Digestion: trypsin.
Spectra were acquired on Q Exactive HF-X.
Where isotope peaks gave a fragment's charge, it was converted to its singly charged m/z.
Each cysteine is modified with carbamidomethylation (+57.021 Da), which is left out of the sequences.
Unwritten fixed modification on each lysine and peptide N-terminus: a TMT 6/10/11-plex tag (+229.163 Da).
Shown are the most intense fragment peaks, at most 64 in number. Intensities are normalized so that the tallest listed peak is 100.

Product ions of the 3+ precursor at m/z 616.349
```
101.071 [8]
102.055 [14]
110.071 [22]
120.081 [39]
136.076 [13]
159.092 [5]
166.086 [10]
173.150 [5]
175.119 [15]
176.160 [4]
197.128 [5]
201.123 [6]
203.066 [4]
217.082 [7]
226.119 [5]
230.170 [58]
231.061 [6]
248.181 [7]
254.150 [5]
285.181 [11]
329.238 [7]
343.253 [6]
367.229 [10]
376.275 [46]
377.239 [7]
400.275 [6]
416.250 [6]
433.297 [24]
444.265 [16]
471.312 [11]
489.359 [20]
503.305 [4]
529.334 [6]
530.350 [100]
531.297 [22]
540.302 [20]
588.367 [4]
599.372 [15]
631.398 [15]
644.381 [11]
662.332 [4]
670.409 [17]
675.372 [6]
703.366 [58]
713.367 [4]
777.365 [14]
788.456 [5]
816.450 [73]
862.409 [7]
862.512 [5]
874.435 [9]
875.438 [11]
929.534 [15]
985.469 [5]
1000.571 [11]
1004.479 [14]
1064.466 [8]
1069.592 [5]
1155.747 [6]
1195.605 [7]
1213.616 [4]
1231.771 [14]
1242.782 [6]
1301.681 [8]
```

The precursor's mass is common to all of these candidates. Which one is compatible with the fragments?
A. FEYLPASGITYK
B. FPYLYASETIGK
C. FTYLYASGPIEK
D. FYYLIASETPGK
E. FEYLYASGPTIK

D (FYYLIASETPGK). b and y ions matched: 2 for A, 4 for B, 2 for C, 10 for D and 3 for E.

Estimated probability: 99%
Marked peaks: imm E = 102.055; imm F = 120.081; imm Y = 136.076; int. SE = 217.082; whole tag = 230.170; y1 = 376.275; b1 = 377.239; y2 = 433.297; y3 = 530.350; b2 = 540.302; y4 = 631.398; a3 = 675.372; b3 = 703.366; a4 = 788.456; b4 = 816.450; b5 = 929.534; b6 = 1000.571; b7-H2O = 1069.592